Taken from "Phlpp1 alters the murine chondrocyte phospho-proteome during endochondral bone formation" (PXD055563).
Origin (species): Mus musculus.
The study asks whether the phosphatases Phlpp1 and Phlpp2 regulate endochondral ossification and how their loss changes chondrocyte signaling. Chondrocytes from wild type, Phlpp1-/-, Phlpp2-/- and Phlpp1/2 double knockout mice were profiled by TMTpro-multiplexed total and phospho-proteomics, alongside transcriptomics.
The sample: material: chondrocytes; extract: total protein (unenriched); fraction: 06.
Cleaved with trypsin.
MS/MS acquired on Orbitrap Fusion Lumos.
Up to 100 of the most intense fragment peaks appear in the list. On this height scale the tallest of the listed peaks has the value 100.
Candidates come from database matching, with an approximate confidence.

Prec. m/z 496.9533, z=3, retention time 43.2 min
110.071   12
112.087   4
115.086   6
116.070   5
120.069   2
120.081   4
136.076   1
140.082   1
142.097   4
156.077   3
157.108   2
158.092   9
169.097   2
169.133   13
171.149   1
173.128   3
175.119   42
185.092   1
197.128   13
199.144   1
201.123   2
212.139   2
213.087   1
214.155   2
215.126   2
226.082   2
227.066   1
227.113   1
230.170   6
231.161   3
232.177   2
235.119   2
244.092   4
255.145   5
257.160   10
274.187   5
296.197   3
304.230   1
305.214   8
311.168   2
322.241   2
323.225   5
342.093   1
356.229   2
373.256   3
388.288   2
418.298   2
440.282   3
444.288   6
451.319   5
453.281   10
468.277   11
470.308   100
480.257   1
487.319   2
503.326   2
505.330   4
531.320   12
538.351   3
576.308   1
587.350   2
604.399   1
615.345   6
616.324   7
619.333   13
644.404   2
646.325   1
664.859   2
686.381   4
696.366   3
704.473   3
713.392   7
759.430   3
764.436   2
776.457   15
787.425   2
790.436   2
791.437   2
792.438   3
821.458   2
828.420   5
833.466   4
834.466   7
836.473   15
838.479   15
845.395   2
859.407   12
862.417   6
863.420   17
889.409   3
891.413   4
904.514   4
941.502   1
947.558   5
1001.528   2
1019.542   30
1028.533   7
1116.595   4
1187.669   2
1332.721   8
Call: (+304.21)-RSLDQDPVVR (confident, 99%)
Formula: C57[13C]7H110N18[15N]2O20 | Mass error: -0.0 ppm | Explained intensity: 55% | Protein match: Heat shock protein 105 kDa (Hsph1, Q61699) | Protein positions: 773-782 | Species: Mus musculus | Measured neutral mass: 1487.838 Da | Order taken from the database: none
Peaks accounted for: 112.087 is imm. R-NH3, 157.108 is y1-H2O, 158.092 is y1-NH3, 169.133 is int(PV-CO), 171.149 is int(VV-CO), 173.128 is int(SL-CO), 175.119 is y1, 185.092 is int(DP-CO), 197.128 is int(PV), 199.144 is int(VV), 201.123 is int(SL), 213.087 is int(DP), 231.161 is b1 2+, 244.092 is int(DQ), 257.160 is y2-NH3, 274.187 is y2, 296.197 is int(PVV), 305.214 is whole tag, 356.229 is y3-NH3, 373.256 is y3, 453.281 is y4-NH3, 470.308 is y4, 531.320 is b2-NH3, 644.404 is b3-NH3, 696.366 is y6-NH3, 713.392 is y6, 759.430 is b4-NH3, 776.457 is b4, 828.420 is y7, 904.514 is b5, 941.502 is y8, 1001.528 is b6-H2O, 1019.542 is b6, 1028.533 is y9, 1116.595 is b7